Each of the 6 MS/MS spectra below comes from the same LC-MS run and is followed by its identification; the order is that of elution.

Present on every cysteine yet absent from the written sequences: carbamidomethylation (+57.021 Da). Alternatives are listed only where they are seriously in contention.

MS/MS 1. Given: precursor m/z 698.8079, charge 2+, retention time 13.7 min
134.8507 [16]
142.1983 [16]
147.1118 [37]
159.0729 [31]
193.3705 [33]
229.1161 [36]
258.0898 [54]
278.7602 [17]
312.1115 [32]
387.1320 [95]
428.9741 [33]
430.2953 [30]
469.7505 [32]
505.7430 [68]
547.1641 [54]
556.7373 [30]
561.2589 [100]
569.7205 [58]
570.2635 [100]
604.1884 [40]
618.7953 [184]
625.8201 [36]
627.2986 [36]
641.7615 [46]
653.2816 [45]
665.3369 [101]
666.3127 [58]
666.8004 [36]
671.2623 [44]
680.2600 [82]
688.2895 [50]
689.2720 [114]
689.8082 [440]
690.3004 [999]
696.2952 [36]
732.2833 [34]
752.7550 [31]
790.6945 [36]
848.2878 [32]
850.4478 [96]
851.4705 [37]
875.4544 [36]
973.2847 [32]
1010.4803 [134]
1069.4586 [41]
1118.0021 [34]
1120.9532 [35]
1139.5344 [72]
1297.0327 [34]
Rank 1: CPECGKTFNQR (high, 99%)
Peak assignments:
258.0898 b2
387.1320 b3
505.7430 y8(2+)
547.1641 b4
561.2589 y9-H2O(2+)
570.2635 y9(2+)
604.1884 b5
618.7953 y10(2+)
665.3369 y5
689.8082 precursor-H2O(2+)
690.3004 precursor-NH3(2+)
732.2833 b6
850.4478 y7
1010.4803 y8
1139.5344 y9

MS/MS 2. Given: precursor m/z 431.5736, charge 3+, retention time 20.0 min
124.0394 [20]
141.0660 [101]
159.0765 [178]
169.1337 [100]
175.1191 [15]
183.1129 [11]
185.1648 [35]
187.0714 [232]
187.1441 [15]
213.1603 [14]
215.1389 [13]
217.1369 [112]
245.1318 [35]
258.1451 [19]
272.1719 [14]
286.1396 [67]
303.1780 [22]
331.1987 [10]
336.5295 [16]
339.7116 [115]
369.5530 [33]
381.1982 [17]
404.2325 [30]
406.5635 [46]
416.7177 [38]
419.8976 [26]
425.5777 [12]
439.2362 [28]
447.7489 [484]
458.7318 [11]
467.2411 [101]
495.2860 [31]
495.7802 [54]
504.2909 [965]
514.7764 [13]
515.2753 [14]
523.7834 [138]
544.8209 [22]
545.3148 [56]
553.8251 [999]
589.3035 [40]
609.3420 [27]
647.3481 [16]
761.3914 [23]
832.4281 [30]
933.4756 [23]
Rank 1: GEVLSEHRIPR (high, 99%)
Peak assignments:
159.0765 a2
175.1191 y1
185.1648 int(VL-CO)
187.0714 b2
213.1603 int(VL)
258.1451 a3
272.1719 y2
286.1396 b3
331.1987 y5-NH3(2+)
336.5295 y8(3+)
339.7116 y5(2+)
369.5530 y9(3+)
404.2325 y6(2+)
439.2362 y7-NH3(2+)
447.7489 y7(2+)
495.2860 y8-H2O(2+)
495.7802 y8-NH3(2+)
504.2909 y8(2+)
544.8209 y9-H2O(2+)
545.3148 y9-NH3(2+)
553.8251 y9(2+)
609.3420 y10-H2O(2+)

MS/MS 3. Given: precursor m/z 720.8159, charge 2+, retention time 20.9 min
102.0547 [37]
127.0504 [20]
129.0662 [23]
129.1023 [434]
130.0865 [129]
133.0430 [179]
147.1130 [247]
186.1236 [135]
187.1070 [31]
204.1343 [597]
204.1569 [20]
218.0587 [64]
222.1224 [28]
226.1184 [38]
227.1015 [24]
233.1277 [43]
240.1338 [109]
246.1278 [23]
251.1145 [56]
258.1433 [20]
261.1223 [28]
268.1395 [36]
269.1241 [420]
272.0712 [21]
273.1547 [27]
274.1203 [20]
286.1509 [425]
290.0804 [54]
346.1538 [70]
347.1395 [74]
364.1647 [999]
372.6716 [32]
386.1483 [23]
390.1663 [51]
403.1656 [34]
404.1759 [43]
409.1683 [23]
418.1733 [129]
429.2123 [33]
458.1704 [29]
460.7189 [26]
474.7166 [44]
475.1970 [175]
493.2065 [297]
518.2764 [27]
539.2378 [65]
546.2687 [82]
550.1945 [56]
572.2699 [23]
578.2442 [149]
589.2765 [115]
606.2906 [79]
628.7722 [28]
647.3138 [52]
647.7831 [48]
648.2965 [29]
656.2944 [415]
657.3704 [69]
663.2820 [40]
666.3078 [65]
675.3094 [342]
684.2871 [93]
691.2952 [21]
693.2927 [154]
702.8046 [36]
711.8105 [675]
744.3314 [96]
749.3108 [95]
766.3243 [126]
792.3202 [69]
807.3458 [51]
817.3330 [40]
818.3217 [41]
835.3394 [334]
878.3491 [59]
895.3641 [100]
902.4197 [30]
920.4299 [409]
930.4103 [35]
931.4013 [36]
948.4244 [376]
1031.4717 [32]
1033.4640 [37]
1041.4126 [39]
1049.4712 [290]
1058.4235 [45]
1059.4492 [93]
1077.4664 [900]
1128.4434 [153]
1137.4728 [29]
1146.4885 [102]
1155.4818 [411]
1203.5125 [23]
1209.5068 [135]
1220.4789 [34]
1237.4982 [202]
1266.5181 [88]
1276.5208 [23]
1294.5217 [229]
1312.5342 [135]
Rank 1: ERPYECIECGK (high, 99%)
Peak assignments:
102.0547 a1
129.1023 y1-H2O
130.0865 y1-NH3
133.0430 imm C(cam)
147.1130 y1
186.1236 y2-H2O
187.1070 y2-NH3
204.1343 y2
218.0587 int(CG)
233.1277 int(PY-CO)
246.1278 int(CI-CO)
261.1223 int(PY)
268.1395 b2-H2O
269.1241 b2-NH3
272.0712 int(EC-H2O)
274.1203 int(CI)
286.1509 b2
290.0804 int(EC)
346.1538 y3-H2O
347.1395 y3-NH3
364.1647 y3
390.1663 int(PYE)
403.1656 int(ECI)
409.1683 b6-H2O(2+)
418.1733 b6(2+)
474.7166 b7(2+)
475.1970 y4-H2O
493.2065 y4
539.2378 b8(2+)
546.2687 b4
550.1945 int(PYEC)
578.2442 y9(2+)
606.2906 y5
647.3138 a5
647.7831 y10-NH3(2+)
656.2944 y10(2+)
663.2820 int(PYECI)
675.3094 b5
711.8105 precursor-H2O(2+)
766.3243 y6
792.3202 int(PYECIE)
807.3458 a6
817.3330 b6-H2O
818.3217 b6-NH3
835.3394 b6
895.3641 y7
920.4299 a7
930.4103 b7-H2O
931.4013 b7-NH3
948.4244 b7
1049.4712 a8
1058.4235 y8
1059.4492 b8-H2O
1077.4664 b8
1137.4728 y9-H2O
1155.4818 y9
1209.5068 a9
1220.4789 b9-NH3
1237.4982 b9
1266.5181 a10
1294.5217 b10

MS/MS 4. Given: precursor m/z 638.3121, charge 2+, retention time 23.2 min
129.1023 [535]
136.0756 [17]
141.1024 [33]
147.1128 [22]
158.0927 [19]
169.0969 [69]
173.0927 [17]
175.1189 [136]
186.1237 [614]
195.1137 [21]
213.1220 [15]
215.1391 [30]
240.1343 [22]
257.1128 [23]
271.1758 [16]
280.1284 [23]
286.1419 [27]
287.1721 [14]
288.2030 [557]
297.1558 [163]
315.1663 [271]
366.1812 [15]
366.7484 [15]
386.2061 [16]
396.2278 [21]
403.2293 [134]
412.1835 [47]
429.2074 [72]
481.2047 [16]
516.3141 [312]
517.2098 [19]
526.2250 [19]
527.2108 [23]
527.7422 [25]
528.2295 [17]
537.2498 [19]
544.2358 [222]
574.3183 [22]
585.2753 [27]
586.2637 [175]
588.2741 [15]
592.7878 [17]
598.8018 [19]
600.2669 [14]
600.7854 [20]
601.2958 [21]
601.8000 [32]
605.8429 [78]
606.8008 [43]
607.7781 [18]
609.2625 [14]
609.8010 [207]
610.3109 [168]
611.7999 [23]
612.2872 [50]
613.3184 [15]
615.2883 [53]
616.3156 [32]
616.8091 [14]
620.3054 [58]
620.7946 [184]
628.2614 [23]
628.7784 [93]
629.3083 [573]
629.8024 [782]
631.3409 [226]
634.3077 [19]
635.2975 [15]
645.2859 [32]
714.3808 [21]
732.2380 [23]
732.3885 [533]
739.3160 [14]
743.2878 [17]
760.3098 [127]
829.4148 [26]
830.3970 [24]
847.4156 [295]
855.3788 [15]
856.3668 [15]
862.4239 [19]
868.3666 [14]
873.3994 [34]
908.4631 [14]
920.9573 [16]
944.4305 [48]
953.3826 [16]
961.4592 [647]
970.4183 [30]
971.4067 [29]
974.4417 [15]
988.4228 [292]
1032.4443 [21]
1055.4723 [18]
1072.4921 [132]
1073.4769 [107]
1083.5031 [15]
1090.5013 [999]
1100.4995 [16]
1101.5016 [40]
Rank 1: GKENDTDLDLR (high, 99%)
Peak assignments:
158.0927 y1-NH3
169.0969 b2-NH3
175.1189 y1
186.1237 b2
271.1758 y2-NH3
287.1721 a3
288.2030 y2
297.1558 b3-H2O
315.1663 b3
386.2061 y3-NH3
403.2293 y3
412.1835 b4-NH3
429.2074 b4
516.3141 y4
526.2250 b5-H2O
527.2108 b5-NH3
544.2358 b5
609.8010 y10(2+)
628.2614 b6-NH3
629.3083 precursor-H2O(2+)
629.8024 precursor-NH3(2+)
631.3409 y5
645.2859 b6
714.3808 y6-H2O
732.3885 y6
743.2878 b7-NH3
760.3098 b7
830.3970 y7-NH3
847.4156 y7
855.3788 b8-H2O
856.3668 b8-NH3
873.3994 b8
944.4305 y8-NH3
961.4592 y8
970.4183 b9-H2O
988.4228 b9
1072.4921 y9-H2O
1073.4769 y9-NH3
1083.5031 b10-H2O
1090.5013 y9
1101.5016 b10

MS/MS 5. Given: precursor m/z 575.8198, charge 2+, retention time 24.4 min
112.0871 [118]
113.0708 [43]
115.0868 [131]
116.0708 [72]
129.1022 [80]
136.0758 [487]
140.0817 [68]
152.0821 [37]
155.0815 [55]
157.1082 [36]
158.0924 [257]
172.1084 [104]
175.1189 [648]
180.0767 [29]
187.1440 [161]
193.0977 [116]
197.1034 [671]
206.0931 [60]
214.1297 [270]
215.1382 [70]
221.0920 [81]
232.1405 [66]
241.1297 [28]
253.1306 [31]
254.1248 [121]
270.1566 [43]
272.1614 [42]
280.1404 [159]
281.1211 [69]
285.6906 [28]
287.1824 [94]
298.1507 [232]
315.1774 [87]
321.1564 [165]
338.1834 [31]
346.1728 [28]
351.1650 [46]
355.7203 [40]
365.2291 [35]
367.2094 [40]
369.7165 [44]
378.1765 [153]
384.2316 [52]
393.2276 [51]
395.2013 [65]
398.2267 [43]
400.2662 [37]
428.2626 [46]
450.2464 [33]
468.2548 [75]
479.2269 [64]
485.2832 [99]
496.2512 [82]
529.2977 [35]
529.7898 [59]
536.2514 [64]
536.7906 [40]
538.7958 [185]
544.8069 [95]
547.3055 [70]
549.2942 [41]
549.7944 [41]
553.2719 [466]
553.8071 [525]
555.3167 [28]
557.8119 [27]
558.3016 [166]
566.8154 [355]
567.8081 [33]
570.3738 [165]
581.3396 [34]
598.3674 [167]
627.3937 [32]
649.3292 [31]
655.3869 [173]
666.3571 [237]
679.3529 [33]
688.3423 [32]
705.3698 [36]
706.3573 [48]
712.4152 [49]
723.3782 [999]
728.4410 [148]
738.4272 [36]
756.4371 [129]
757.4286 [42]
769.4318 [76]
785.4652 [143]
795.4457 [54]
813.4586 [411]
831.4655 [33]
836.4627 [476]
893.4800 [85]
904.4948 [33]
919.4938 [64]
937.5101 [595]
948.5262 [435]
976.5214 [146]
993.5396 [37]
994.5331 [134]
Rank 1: GRTLGLGTGYR (high, 99%)
Peak assignments:
112.0871 imm R-NH3
136.0758 imm Y
157.1082 y1-H2O
158.0924 y1-NH3
175.1189 y1
187.1440 int(TL-CO)
193.0977 int(GY-CO)
197.1034 b2-NH3
214.1297 b2
215.1382 int(TL)
221.0920 int(GY)
272.1614 int(TLG)
287.1824 a3
298.1507 b3-NH3
315.1774 b3
321.1564 y2-NH3
338.1834 y2
369.7165 b8-H2O(2+)
378.1765 y3-NH3
395.2013 y3
398.2267 b9-H2O(2+)
400.2662 a4
428.2626 b4
468.2548 b5-NH3
479.2269 y4-NH3
485.2832 b5
496.2512 y4
536.2514 y5-NH3
538.7958 y10-NH3(2+)
547.3055 y10(2+)
553.2719 y5
566.8154 precursor-H2O(2+)
570.3738 a6
581.3396 b6-NH3
598.3674 b6
627.3937 a7
649.3292 y6-NH3
655.3869 b7
666.3571 y6
705.3698 y7-H2O
706.3573 y7-NH3
723.3782 y7
728.4410 a8
738.4272 b8-H2O
756.4371 b8
785.4652 a9
795.4457 b9-H2O
813.4586 b9
836.4627 y8
919.4938 y9-H2O
937.5101 y9
948.5262 a10
976.5214 b10

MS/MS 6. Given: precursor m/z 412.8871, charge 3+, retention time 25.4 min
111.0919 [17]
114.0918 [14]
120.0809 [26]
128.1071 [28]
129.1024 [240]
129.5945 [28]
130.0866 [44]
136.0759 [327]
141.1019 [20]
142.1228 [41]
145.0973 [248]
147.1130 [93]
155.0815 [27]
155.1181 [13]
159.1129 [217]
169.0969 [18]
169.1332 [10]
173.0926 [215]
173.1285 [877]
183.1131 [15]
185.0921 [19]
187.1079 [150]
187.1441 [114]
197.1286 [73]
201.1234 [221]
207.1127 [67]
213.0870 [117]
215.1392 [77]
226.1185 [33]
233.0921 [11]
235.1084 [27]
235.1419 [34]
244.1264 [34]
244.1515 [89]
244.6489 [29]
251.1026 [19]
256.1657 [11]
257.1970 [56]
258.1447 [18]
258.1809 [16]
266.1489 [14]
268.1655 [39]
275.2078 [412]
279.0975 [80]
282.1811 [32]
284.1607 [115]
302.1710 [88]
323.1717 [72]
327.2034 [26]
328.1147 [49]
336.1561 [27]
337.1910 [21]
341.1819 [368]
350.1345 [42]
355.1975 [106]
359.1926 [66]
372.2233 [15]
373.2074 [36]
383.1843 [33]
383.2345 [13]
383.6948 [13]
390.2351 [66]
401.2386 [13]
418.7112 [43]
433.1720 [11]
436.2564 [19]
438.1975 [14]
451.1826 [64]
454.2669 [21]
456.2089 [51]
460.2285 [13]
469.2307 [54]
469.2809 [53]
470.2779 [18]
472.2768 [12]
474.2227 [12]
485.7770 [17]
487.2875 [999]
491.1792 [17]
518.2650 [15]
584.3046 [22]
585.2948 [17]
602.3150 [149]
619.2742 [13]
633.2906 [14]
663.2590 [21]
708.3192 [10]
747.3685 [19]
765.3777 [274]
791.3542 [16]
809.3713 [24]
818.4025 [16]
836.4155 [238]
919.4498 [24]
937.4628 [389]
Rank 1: VSITAYDPDKK (high, 99%)
Peak assignments:
129.1024 y1-H2O
129.5945 y2-NH3(2+)
130.0866 y1-NH3
136.0759 imm Y
145.0973 int(TA-CO)
147.1130 y1
155.0815 int(TA-H2O)
159.1129 a2
169.0969 b2-H2O
173.0926 int(TA)
173.1285 int(SI-CO)
183.1131 int(SI-H2O)
185.0921 int(DP-CO)
187.1079 b2
187.1441 int(IT-CO)
197.1286 int(IT-H2O)
201.1234 int(SI)
207.1127 int(AY-CO)
213.0870 int(DP)
215.1392 int(IT)
235.1084 int(AY)
235.1419 y4-H2O(2+)
251.1026 int(YD-CO)
257.1970 y2-H2O
258.1809 y2-NH3
275.2078 y2
279.0975 int(YD)
282.1811 b3-H2O
284.1607 int(SIT-H2O)
302.1710 int(SIT)
328.1147 int(DPD)
336.1561 int(TAY)
341.1819 int(PDK)
350.1345 int(AYD)
372.2233 y3-H2O
373.2074 y3-NH3
390.2351 y3
401.2386 b4
418.7112 y7(2+)
451.1826 int(TAYD)
454.2669 b5-H2O
456.2089 int(DPDK)
460.2285 y8-H2O(2+)
469.2307 y8(2+)
469.2809 y4-H2O
472.2768 b5
487.2875 y4
491.1792 int(YDPD)
584.3046 y5-H2O
602.3150 y5
747.3685 y6-H2O
765.3777 y6
818.4025 y7-H2O
836.4155 y7
919.4498 y8-H2O
937.4628 y8

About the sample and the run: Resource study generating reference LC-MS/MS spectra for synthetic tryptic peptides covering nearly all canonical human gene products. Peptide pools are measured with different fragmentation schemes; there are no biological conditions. Sample conditions: run type: standard. For these spectra the fragmentation method was HCD. Source: synthetic peptides.